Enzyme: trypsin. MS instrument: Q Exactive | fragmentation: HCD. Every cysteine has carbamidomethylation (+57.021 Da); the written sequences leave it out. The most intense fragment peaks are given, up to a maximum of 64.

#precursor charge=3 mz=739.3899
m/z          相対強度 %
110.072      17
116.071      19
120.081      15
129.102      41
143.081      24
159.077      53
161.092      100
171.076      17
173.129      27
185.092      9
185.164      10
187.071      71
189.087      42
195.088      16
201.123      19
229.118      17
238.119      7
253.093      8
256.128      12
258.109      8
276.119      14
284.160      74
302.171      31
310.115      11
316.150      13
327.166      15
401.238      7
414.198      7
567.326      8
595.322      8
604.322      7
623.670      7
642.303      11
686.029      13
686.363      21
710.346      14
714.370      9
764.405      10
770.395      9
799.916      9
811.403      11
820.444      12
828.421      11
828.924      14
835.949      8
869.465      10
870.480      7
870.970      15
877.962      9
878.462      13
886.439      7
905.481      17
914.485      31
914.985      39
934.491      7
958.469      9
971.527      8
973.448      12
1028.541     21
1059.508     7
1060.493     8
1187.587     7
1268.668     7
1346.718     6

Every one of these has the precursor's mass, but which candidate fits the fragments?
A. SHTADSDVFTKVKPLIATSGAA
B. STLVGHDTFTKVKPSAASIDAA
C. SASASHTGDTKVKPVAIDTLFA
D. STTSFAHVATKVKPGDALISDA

Answer: B, STLVGHDTFTKVKPSAASIDAA.

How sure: 99%
Interpreted peaks: 110.07 = immonium H; 120.08 = immonium F; 143.08 = y2-H2O; 159.08 = internal SA; 161.09 = y2; 171.08 = b2-H2O; 173.13 = internal SI-CO; 185.09 = internal PS; 187.07 = internal DA; 189.09 = b2; 195.09 = internal GH; 201.12 = internal SI; 229.12 = internal ID; 238.12 = internal PSA-H2O; 253.09 = internal HD; 256.13 = internal PSA; 258.11 = y3-H2O; 276.12 = y3; 284.16 = b3-H2O; 302.17 = b3; 310.12 = internal GHD; 316.15 = internal SID; 327.17 = internal PSAA; 401.24 = b4; 414.20 = internal PSAAS; 567.33 = a6; 595.32 = b6; 710.35 = b7; 811.40 = b8; 870.97 = b17 2+; 905.48 = b18-H2O 2+; 914.49 = b18 2+; 914.99 = b18 2+ M+1; 958.47 = b9; 1028.54 = b20 2+; 1059.51 = b10; 1187.59 = b11; 1268.67 = b12-H2O